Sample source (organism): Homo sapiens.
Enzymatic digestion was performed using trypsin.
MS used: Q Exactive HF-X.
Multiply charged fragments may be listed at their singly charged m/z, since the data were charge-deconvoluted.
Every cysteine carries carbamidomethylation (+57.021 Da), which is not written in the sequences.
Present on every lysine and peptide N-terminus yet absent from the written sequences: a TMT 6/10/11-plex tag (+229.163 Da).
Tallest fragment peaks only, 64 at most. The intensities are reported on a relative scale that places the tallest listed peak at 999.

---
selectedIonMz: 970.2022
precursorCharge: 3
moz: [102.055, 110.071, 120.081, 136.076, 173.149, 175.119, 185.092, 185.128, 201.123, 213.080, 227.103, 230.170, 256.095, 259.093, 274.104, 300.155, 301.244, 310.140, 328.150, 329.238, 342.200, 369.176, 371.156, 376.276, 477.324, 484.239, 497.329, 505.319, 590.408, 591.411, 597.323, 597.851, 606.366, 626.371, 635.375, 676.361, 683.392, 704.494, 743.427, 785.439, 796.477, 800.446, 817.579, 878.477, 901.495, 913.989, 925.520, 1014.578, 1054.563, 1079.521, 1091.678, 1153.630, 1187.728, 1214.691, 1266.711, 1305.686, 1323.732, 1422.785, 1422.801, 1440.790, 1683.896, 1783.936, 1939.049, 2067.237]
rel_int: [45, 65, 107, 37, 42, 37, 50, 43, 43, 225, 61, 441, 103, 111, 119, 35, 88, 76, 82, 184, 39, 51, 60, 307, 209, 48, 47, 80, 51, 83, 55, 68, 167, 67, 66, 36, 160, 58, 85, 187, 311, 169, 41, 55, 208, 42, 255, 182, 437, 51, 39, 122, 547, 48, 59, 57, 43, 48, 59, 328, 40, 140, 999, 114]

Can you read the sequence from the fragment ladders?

The precursor sits at m/z 970.2022 with charge 3+, so the neutral mass is 2907.585 Da.

The y-ion series, read from the C-terminus, with a start of 19.018 (water plus a proton):
y1 376.276: +357.258 = K(+229.16)
y2 505.319: +129.043 = E
y3 606.366: +101.047 = T
y4 743.427: +137.061 = H
y5 800.446: +57.019 = G
y6 901.495: +101.049 = T
y7 1014.578: +113.083 = L/I
y9 1214.691: +200.113 = maybe L/I + S, or T + V; order not shown
y11 1440.790: +226.099 = maybe E + P; order not shown
The gap from the last y ion to the whole peptide (MH+) is 1467.80, which corresponds to residues not identified by this step

b series, read from the N-terminus, beginning at a proton (1.007):
b1 329.238: +328.231 = V with the terminal +229.16
b3 497.329: +168.091 = maybe A + P; order not shown
b4 626.371: +129.042 = E
b5 683.392: +57.021 = G
b6 796.477: +113.085 = L/I
b7 925.520: +129.043 = E
b8 1054.563: +129.043 = E
b9 1153.630: +99.067 = V
b10 1266.711: +113.081 = L/I

Given the precursor mass, the b ion at 1266.711 and the y ion at 1440.790 break bonds that are 202.10 apart: a mass that would fit T + T

Putting the steps together: V<168.091>EGLEEVL<202.10><226.099><200.113>LTGHTEK. This is not a full sequence. Mass does not tell L from I, so L stands for either.

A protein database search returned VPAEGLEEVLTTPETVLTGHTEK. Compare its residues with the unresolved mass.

Gap 168.091 -> PA (168.090)
Gap 202.10 -> TT (202.095)
Gap 226.099 -> PE (226.095)
Gap 200.113 -> TV (200.116)
Whole peptide: calculated 2907.585 Da, measured 2907.585.

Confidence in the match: very strong, 99%
What each peak is: {"E immonium": 102.055, "H immonium": 110.071, "int(TV)": 201.123, "int(PE)": 227.103, "intact tag": 230.170, "int(EE)": 259.093, "int(EGL)": 300.155, "a1": 301.244, "int(TPE-H2O)": 310.140, "int(TPE)": 328.150, "b1": 329.238, "int(EVL)": 342.200, "y1": 376.276, "b3": 497.329, "y2": 505.319, "y3": 606.366, "b4": 626.371, "b5": 683.392, "y4": 743.427, "b6": 796.477, "y5": 800.446, "y6": 901.495, "b7": 925.520, "y7": 1014.578, "b8": 1054.563, "b9": 1153.630, "y9": 1214.691, "b10": 1266.711, "y11-H2O": 1422.785, "y11": 1440.790}